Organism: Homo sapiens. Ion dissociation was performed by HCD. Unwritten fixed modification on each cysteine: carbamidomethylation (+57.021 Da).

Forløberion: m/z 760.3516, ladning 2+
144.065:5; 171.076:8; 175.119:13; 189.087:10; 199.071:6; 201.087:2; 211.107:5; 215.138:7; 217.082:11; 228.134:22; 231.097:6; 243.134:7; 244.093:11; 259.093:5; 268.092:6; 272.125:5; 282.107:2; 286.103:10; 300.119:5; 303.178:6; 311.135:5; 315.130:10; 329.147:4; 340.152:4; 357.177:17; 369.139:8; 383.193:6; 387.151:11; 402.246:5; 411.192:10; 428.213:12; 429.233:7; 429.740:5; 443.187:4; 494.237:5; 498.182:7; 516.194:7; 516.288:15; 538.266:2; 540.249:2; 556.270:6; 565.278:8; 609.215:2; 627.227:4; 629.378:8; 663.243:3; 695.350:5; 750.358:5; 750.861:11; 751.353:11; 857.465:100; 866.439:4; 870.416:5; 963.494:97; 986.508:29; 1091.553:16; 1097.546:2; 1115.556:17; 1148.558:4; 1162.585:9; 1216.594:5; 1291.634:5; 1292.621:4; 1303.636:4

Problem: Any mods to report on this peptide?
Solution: No.

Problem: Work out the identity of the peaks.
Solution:
175.119 → y(1)
303.178 → y(2)
402.246 → y(3)
516.288 → y(4)
629.378 → y(5)
857.465 → y(7)
429.233 → y(7)^2+
986.508 → y(8)
1115.556 → y(9)
1216.594 → y(10)
1303.636 → y(11)
217.082 → b(2)
663.243 → b(6)
1097.546 → y(9)-18
199.071 → b(2)-18
286.103 → b(3)-18
387.151 → b(4)-18
516.194 → b(5)-18
189.087 → a(2)
751.353 → precursor-18^2+
228.134 → int(LN)
231.097 → int(TE)
259.093 → int(EE)

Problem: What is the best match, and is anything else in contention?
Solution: DTSTEEPMLNVQR, good

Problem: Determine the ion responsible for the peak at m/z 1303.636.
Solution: Ion: y(11). m/z: 1303.636. Corresponds to the last 11 residues (STEEPMLNVQR), charge 1+.